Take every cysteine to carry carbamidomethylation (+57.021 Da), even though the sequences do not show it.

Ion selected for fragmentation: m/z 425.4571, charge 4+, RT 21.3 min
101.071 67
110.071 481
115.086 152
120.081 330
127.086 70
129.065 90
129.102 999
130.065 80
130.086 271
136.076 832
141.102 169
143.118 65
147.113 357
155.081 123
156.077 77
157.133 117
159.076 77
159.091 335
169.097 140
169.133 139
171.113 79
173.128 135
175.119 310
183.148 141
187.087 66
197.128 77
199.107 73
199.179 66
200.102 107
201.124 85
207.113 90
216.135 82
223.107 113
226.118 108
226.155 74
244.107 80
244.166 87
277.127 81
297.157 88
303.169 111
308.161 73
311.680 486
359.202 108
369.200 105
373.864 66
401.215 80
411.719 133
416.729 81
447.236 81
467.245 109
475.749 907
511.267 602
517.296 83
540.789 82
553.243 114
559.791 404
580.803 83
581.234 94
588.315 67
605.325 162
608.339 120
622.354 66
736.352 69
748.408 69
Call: YSSGWPAGAAEPRHGR (confidence 0.99)
Modifications: none
Elemental formula: C74H107N25O22
Calculated monoisotopic mass: 1697.8023 Da
Intensity explained: 55%
Observed mass: 1697.799 Da
Identified fragments:
m/z 101.07: AG-CO internal
m/z 110.07: immonium H
m/z 129.07: AG internal
m/z 136.08: immonium Y
m/z 141.10: PA-CO internal
m/z 159.09: immonium W
m/z 169.10: PA internal
m/z 175.12: y1
m/z 200.10: AGA internal
m/z 223.11: a2
m/z 226.12: PAG internal
m/z 244.11: GW internal
m/z 297.16: PAGA internal
m/z 303.17: y5-NH3²⁺
m/z 311.68: y5²⁺
m/z 369.20: y3
m/z 411.72: y7²⁺
m/z 447.24: y8²⁺
m/z 475.75: y9²⁺
m/z 511.27: y10²⁺
m/z 553.24: a5
m/z 559.79: y11²⁺
m/z 581.23: b5
m/z 605.33: y5-NH3
m/z 622.35: y5

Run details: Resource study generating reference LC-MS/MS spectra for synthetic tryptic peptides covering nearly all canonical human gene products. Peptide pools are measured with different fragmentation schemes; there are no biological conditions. The sample: run type: standard. These are HCD spectra. The sample consists of synthetic peptides.